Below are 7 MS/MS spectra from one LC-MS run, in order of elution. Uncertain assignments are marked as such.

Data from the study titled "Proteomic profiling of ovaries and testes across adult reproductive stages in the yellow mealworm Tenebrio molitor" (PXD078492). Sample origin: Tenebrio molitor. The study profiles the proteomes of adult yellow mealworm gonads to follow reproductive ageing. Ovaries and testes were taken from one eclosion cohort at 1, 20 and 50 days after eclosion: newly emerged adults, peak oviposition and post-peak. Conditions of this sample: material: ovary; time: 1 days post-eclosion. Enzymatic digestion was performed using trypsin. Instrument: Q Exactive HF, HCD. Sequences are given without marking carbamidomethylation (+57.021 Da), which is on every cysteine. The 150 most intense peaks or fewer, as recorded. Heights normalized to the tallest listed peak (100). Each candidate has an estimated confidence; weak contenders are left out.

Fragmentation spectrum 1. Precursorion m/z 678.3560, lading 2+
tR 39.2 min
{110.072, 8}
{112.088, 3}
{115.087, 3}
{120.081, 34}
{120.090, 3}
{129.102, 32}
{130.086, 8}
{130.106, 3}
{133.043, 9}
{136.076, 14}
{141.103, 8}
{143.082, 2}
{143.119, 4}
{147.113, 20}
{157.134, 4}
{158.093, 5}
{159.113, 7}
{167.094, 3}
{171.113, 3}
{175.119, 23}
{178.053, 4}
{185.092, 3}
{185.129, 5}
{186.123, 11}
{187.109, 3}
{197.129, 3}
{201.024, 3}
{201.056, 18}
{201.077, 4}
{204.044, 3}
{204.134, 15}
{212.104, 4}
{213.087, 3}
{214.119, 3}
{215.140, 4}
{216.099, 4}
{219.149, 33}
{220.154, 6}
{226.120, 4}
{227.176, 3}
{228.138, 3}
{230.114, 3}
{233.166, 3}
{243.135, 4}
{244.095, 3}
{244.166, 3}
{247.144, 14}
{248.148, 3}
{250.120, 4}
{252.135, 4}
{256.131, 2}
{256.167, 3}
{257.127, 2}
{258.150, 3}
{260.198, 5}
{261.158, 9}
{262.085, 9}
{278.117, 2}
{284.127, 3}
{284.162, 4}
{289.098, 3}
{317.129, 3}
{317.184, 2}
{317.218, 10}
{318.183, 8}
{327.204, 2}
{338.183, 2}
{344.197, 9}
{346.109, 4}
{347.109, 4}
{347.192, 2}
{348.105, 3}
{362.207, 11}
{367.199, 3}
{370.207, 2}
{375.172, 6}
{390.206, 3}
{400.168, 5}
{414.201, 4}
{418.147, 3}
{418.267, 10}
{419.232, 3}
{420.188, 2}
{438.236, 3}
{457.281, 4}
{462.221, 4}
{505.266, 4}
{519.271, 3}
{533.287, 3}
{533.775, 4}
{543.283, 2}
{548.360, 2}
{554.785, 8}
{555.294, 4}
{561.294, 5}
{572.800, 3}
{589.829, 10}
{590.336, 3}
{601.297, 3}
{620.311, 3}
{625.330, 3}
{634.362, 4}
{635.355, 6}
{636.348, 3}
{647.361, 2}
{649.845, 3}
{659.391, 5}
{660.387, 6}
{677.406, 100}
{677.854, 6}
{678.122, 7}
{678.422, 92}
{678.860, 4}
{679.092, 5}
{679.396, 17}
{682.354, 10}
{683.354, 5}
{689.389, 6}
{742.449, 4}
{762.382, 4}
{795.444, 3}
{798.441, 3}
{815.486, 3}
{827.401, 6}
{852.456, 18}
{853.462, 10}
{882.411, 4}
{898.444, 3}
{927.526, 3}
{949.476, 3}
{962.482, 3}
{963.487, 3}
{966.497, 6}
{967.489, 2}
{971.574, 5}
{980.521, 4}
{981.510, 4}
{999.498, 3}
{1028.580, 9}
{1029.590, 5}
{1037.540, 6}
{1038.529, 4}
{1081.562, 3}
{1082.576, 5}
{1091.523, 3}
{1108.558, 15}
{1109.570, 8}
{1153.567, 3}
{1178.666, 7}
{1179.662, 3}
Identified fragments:
147.113 → y1
347.192 → y3
462.221 → y4
561.294 → y5
689.389 → y6
852.456 → y7
966.497 → y8
1037.540 → y9
519.271 → y9^2
1108.558 → y10
554.785 → y10^2
247.144 → b2
318.183 → b3
129.102 → y1-18
130.086 → y1-17
258.150 → y2-18
543.283 → y5-18
949.476 → y8-17
1091.523 → y10-17
219.149 → a2
677.854 → precursor^2
257.127 → int(AAN)
420.188 → int(AANY)
120.081 → imm(F)
136.076 → imm(Y)
130.106 → y1-18 iso1
220.154 → a2 iso1
248.148 → b2 iso1
853.462 → y7 iso1
1109.570 → y10 iso1
Top candidate: FVAANYKVDAEK as its M+1 isotope (high, 99%)
Elemental formula: C62H95N15O19
Backbone bonds with an ion: 9 of 11

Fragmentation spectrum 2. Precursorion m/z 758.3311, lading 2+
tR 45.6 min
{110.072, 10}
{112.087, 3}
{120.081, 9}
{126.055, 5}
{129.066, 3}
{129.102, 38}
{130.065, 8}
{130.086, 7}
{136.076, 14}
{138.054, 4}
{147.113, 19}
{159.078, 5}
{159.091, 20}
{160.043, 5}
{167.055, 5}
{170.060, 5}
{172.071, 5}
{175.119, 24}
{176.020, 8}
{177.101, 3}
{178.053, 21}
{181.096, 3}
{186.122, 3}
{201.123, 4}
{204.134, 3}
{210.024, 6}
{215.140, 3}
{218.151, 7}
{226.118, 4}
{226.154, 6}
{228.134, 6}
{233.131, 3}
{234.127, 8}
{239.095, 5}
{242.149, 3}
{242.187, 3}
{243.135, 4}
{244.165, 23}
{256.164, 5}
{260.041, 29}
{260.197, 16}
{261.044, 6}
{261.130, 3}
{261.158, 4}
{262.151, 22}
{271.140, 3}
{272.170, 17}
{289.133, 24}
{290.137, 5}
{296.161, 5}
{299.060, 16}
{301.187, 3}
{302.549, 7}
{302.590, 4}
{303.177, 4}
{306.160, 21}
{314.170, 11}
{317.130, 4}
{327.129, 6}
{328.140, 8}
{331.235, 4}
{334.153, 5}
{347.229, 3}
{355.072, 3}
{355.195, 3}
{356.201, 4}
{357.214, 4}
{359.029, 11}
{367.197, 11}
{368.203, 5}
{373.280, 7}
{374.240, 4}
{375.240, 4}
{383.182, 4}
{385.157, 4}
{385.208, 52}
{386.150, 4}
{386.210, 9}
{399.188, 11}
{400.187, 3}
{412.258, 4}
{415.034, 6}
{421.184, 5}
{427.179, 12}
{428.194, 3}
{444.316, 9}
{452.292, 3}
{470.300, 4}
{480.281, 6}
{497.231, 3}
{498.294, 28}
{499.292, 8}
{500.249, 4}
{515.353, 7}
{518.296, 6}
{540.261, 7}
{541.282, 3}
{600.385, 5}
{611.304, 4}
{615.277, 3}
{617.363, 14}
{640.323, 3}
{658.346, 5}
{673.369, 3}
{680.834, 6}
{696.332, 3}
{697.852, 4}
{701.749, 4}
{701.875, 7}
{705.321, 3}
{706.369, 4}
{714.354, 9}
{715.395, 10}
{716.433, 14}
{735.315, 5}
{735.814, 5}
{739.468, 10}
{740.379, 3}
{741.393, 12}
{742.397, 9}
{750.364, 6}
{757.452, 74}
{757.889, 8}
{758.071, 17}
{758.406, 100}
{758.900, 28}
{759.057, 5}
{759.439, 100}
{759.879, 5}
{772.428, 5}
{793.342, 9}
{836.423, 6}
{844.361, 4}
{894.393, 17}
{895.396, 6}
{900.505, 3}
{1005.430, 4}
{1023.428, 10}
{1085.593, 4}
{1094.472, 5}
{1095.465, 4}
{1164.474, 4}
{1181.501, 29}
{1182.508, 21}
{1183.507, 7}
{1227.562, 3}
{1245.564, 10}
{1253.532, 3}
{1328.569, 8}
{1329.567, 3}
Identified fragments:
175.119 → y1
262.151 → y2
793.342 → y7
894.393 → y8
1023.428 → y9
1094.472 → y10
1181.501 → y11
1328.569 → y12
334.153 → b2
421.184 → b3
1005.430 → y9-18
1164.474 → y11-17
306.160 → a2
112.087 → imm(R-17)
120.081 → imm(F)
159.091 → imm(W)
895.396 → y8 iso1
1182.508 → y11 iso1
1183.507 → y11 iso2
1329.567 → y12 iso1
Top candidate: WFSAETNNTSDSR as its M+1 isotope (high, 99%)
Elemental formula: C63H91N19O25
Backbone bonds with an ion: 8 of 12

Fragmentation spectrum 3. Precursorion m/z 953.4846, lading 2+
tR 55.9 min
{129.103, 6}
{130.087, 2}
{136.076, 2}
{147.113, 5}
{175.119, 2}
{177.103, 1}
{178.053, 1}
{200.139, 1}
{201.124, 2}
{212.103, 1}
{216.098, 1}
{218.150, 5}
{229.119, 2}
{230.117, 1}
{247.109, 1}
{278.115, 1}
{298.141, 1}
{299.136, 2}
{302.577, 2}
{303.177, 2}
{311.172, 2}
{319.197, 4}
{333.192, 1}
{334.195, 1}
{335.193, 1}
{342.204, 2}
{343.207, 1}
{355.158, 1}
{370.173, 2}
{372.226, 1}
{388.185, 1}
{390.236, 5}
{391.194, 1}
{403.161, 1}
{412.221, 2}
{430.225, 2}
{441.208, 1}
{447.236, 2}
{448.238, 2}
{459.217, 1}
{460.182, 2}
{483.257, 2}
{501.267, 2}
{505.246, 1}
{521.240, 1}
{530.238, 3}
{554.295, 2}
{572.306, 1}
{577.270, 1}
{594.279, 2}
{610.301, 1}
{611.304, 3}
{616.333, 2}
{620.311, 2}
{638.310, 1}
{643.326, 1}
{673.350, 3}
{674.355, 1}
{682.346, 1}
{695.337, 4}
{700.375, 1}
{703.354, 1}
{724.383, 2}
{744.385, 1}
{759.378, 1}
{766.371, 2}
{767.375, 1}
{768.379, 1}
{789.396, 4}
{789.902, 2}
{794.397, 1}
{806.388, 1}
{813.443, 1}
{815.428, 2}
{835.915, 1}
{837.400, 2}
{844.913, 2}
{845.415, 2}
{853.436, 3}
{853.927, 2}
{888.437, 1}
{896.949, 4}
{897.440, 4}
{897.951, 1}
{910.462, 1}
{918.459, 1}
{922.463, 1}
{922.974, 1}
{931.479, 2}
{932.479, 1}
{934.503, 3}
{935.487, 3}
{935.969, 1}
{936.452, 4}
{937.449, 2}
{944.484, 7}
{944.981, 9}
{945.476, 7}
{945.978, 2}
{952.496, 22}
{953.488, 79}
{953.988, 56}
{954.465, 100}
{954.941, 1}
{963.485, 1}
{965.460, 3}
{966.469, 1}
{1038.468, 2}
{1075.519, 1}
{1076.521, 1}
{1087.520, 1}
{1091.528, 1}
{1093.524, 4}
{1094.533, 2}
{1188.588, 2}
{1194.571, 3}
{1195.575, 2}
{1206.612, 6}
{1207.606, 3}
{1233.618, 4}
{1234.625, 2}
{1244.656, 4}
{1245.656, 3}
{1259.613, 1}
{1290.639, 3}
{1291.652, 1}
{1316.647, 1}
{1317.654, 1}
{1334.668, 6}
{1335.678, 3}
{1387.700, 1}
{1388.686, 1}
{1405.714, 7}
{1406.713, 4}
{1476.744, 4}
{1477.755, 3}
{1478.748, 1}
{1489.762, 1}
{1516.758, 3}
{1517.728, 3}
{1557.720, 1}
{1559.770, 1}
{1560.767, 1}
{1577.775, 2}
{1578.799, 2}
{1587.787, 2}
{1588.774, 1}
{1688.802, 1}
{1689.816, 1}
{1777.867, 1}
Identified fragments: no ion series assigned
Top candidate: no peptide assigned

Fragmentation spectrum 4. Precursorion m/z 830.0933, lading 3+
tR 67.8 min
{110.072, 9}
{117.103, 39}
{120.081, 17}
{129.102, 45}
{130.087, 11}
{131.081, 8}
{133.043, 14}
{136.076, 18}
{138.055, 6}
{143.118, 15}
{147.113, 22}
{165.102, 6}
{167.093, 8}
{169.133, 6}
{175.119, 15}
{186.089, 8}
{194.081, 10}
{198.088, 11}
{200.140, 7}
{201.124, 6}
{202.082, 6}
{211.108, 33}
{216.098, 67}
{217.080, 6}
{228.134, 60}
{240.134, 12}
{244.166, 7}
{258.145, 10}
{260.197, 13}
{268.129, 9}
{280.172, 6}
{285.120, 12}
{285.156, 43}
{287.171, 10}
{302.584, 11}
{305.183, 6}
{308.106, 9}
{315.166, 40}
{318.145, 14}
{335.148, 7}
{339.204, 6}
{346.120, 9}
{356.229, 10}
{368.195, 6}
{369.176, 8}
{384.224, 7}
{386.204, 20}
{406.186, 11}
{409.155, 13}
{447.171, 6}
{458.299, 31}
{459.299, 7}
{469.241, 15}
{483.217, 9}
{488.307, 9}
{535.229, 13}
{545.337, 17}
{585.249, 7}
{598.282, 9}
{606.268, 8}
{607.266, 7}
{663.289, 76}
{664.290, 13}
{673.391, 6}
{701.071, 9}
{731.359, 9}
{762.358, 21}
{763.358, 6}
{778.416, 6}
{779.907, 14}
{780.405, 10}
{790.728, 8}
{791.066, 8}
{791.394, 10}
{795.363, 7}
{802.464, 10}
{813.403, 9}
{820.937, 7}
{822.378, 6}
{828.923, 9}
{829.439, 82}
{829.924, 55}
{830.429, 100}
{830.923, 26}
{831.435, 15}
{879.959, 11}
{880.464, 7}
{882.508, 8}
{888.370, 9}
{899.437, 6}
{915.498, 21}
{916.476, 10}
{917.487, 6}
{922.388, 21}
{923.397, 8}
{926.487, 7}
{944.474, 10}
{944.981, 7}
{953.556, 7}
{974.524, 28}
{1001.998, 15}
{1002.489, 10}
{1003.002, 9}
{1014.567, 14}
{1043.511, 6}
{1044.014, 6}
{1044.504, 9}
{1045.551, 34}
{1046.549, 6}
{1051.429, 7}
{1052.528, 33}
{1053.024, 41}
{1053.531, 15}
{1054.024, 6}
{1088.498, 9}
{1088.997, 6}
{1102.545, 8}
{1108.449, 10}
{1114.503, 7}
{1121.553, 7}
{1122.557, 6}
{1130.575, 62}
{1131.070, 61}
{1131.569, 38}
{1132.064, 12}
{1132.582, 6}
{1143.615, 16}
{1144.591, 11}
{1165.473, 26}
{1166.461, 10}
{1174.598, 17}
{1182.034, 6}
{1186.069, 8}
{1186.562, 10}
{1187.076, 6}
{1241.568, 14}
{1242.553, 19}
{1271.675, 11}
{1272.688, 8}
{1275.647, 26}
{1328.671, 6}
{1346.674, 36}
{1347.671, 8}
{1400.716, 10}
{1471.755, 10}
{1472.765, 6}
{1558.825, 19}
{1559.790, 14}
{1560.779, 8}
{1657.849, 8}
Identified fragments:
147.113 → y1
260.197 → y2
458.299 → y4
545.337 → y5
673.391 → y6
915.498 → y8
1014.567 → y9
1143.615 → y10
1271.675 → y11
1400.716 → y12
1471.755 → y13
1558.825 → y14
779.907 → y14^2
1657.849 → y15
879.959 → y16^2
944.474 → y17^2
1001.998 → y18^2
1052.528 → y19^2
1130.575 → y21^2
228.134 → b2
285.156 → b3
384.224 → b4
129.102 → y1-18
130.087 → y1-17
820.937 → y15-17^2
1043.511 → y19-18^2
1121.553 → y21-18^2
1186.069 → y22-17^2
211.108 → b2-17
268.129 → b3-17
899.437 → b17-17^2
200.140 → a2
356.229 → a4
240.134 → int(GVT-18)
258.145 → int(GVT)
386.204 → int(QGVT)
447.171 → int(TDET)
459.299 → y4 iso1
780.405 → y14^2 iso1
880.464 → y16^2 iso1
944.981 → y17^2 iso1
1044.014 → y19-18^2 iso1
1053.024 → y19^2 iso1
1053.531 → y19^2 iso2
1054.024 → y19^2 iso3
1131.070 → y21^2 iso1
1131.569 → y21^2 iso2
1132.064 → y21^2 iso3
1186.562 → y22-17^2 iso1
1272.688 → y11 iso1
1472.765 → y13 iso1
Top candidate: VQGVTDETVSAEKEVNQQSPTLK as its M+1 isotope (high, 99%)
Elemental formula: C104H175N29O41
Backbone bonds with an ion: 19 of 22

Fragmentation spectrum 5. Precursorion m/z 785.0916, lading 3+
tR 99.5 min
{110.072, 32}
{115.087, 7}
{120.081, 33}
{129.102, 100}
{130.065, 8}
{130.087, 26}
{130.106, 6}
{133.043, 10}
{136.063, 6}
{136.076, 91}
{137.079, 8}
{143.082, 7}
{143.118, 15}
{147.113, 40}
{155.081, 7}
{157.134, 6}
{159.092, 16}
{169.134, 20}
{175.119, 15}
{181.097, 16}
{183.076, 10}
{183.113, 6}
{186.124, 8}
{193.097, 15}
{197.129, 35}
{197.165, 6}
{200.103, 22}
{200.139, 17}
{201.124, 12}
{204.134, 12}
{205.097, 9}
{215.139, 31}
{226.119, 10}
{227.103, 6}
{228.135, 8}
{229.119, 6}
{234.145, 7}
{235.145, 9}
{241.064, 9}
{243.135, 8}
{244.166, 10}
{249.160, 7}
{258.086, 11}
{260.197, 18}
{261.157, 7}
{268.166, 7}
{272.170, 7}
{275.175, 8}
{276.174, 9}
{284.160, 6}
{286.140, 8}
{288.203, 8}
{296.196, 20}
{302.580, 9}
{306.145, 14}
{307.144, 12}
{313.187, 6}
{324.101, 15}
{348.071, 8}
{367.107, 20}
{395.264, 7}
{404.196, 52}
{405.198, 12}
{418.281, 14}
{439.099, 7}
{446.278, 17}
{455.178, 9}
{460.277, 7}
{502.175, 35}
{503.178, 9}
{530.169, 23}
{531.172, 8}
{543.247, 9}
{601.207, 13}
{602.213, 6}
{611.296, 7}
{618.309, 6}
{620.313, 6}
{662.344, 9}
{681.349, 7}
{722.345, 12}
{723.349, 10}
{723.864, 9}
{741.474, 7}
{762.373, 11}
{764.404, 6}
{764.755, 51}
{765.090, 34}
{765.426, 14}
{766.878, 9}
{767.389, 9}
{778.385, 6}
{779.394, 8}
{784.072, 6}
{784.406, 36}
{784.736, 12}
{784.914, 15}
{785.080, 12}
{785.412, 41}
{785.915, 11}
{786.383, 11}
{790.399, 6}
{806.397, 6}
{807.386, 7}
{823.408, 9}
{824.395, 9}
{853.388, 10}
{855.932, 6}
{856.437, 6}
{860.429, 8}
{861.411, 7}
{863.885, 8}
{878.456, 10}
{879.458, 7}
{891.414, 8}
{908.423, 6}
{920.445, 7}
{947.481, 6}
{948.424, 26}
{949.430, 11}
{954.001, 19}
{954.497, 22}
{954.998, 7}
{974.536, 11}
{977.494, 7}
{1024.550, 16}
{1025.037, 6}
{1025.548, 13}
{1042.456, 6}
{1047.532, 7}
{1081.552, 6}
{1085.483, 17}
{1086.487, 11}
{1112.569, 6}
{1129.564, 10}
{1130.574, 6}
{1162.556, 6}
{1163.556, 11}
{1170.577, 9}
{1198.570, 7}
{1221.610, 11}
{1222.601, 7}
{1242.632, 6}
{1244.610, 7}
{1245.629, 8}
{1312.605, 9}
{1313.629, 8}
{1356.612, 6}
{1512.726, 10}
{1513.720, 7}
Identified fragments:
147.113 → y1
260.197 → y2
460.277 → y4
662.344 → y6
891.414 → y8
948.424 → y9
1085.483 → y10
543.247 → y10^2
1198.570 → y11
1312.605 → y12
1512.726 → y14
806.397 → y15^2
855.932 → y16^2
954.001 → y18^2
1112.569 → y21^2
276.174 → b2
446.278 → b4
272.170 → b5^2
741.474 → b7
129.102 → y1-18
130.087 → y1-17
313.187 → b6-17^2
418.281 → a4
268.166 → int(GLP)
296.196 → int(PVV)
395.264 → int(PVVV)
110.072 → imm(H)
120.081 → imm(F)
130.106 → y1-18 iso1
856.437 → y16^2 iso1
949.430 → y9 iso1
954.497 → y18^2 iso1
954.998 → y18^2 iso2
1086.487 → y10 iso1
1513.720 → y14 iso1
Top candidate: KFGLPVVVSINLHGNDSDAELK as its M+1 isotope (high, 99%)
Elemental formula: C105H170N28O33
Backbone bonds with an ion: 16 of 21

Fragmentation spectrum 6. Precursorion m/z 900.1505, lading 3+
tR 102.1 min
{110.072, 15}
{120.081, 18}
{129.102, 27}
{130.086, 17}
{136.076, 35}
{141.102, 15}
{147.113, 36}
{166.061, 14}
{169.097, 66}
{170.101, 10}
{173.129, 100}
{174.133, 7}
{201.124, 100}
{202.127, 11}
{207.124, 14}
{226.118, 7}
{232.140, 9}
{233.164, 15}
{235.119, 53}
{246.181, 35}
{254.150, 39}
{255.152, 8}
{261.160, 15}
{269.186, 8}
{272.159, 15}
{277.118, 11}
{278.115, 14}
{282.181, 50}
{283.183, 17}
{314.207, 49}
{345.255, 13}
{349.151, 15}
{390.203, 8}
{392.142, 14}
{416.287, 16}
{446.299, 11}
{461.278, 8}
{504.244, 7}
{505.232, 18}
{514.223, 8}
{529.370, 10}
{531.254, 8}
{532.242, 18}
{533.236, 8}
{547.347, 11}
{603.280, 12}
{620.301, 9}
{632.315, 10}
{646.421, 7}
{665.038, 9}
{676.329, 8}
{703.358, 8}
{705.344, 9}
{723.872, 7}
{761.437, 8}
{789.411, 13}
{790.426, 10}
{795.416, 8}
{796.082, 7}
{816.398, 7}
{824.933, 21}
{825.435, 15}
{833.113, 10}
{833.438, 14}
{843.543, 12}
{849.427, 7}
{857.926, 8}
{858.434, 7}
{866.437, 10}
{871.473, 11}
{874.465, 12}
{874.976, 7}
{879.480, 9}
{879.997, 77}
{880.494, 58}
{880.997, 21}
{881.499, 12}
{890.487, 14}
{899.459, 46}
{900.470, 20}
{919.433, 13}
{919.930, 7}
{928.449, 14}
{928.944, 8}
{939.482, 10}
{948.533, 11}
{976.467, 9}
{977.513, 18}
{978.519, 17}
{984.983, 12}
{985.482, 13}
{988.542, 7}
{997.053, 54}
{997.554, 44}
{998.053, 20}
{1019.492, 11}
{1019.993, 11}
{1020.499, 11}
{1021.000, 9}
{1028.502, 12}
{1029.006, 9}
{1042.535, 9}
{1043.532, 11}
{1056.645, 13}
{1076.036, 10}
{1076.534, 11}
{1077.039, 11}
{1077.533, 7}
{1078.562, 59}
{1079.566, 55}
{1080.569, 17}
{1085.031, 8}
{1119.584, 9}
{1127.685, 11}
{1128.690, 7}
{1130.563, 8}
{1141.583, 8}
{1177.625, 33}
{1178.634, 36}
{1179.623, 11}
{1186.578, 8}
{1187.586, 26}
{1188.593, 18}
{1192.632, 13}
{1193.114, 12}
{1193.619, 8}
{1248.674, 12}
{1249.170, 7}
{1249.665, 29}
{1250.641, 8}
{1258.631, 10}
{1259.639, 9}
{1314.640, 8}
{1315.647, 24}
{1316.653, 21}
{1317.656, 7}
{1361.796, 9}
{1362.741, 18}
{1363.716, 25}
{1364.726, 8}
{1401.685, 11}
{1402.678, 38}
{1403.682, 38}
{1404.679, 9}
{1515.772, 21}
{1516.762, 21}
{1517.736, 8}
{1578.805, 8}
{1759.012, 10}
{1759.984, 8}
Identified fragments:
147.113 → y1
246.181 → y2
345.255 → y3
173.129 → y3^2
416.287 → y4
529.370 → y5
843.543 → y8
1056.645 → y10
1127.685 → y11
1361.796 → y13
1759.012 → y17
879.997 → y17^2
948.533 → y18^2
997.053 → y19^2
1192.632 → y22^2
795.416 → y22^3
833.113 → y23^3
201.124 → b2
314.207 → b3
461.278 → b4
705.344 → b6
984.983 → b18^2
1028.502 → b19^2
1085.031 → b20^2
1141.583 → b21^2
129.102 → y1-18
130.086 → y1-17
871.473 → y17-17^2
988.542 → y19-17^2
976.467 → b18-17^2
1019.492 → b19-18^2
1076.036 → b20-18^2
390.203 → int(IFE)
392.142 → int(FED)
505.232 → int(IFED)
632.315 → int(PHPVNS)
110.072 → imm(H)
120.081 → imm(F)
202.127 → b2 iso1
880.494 → y17^2 iso1
880.997 → y17^2 iso2
881.499 → y17^2 iso3
985.482 → b18^2 iso1
997.554 → y19^2 iso1
998.053 → y19^2 iso2
1019.993 → b19-18^2 iso1
1020.499 → b19-18^2 iso2
1021.000 → b19-18^2 iso3
1029.006 → b19^2 iso1
1076.534 → b20-18^2 iso1
1077.039 → b20-18^2 iso2
1077.533 → b20-18^2 iso3
1128.690 → y11 iso1
Top candidate: SIIFEDPHPVNSPHANVNSILAVVK as its M+1 isotope (high, 99%)
Elemental formula: C122H193N33O36
Backbone bonds with an ion: 17 of 24

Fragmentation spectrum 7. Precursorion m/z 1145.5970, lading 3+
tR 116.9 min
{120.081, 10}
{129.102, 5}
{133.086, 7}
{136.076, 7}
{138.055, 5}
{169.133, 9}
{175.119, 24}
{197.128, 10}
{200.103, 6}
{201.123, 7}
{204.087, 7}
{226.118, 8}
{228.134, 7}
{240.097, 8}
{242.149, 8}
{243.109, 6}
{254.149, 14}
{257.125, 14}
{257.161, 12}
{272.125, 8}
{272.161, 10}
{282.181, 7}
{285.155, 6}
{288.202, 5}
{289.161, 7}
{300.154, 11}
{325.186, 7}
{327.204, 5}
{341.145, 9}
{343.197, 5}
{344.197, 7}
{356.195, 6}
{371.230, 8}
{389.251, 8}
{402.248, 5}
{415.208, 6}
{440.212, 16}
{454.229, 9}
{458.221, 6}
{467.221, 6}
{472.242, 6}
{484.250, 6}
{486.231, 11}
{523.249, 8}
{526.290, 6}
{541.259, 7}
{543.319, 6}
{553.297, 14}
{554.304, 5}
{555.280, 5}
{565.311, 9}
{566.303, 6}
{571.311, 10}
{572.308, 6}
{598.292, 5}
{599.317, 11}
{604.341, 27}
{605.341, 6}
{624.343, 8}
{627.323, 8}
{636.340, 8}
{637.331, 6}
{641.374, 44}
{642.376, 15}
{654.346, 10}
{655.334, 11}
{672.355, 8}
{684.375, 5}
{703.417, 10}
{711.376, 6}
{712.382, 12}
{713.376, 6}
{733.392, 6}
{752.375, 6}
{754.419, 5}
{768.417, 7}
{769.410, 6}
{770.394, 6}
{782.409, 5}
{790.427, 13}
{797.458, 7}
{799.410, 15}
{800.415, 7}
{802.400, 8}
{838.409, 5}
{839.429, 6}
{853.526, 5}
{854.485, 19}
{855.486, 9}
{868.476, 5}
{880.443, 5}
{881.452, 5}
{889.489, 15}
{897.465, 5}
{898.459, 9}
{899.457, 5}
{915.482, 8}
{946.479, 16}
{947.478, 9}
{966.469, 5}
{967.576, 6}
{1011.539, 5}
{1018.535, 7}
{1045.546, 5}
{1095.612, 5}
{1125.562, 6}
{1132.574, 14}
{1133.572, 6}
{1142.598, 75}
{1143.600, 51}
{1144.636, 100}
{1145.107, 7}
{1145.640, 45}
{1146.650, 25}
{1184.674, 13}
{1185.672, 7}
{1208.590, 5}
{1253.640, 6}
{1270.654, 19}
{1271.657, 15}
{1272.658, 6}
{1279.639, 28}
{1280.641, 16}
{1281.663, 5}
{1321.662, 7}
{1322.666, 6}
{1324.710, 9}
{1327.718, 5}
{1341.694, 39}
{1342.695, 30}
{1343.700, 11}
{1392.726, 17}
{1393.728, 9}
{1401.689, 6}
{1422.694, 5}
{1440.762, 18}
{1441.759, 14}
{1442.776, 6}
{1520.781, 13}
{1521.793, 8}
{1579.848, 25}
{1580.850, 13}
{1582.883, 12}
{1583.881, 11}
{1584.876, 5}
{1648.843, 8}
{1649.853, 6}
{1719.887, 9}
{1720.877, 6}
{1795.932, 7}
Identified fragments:
175.119 → y1
289.161 → y2
402.248 → y3
565.311 → y4
712.382 → y5
799.410 → y6
946.479 → y7
1045.546 → y8
1142.598 → y9
1270.654 → y10
1341.694 → y11
1440.762 → y12
1795.932 → y15
201.123 → b2
472.242 → b5
571.311 → b6
672.355 → b7
769.410 → b8
868.476 → b9
1125.562 → y9-17
1253.640 → y10-17
627.323 → y10-17^2
768.417 → y13-18^2
282.181 → b3-18
454.229 → b5-18
553.297 → b6-18
654.346 → b7-18
272.125 → int(VDG)
325.186 → int(QPV)
327.204 → int(NLV)
344.197 → int(PVF)
356.195 → int(QNL)
484.250 → int(LQQN)
120.081 → imm(F)
136.076 → imm(Y)
554.304 → b6-18 iso1
800.415 → y6 iso1
947.478 → y7 iso1
1143.600 → y9 iso1
1271.657 → y10 iso1
1272.658 → y10 iso2
1342.695 → y11 iso1
1343.700 → y11 iso2
1441.759 → y12 iso1
Top candidate: ISVDGVTPVFYSMLQQNLVAQPVFSFYLNR as its M+2 isotope (high, 98%)
Elemental formula: C160H242N38O44S
Backbone bonds with an ion: 19 of 29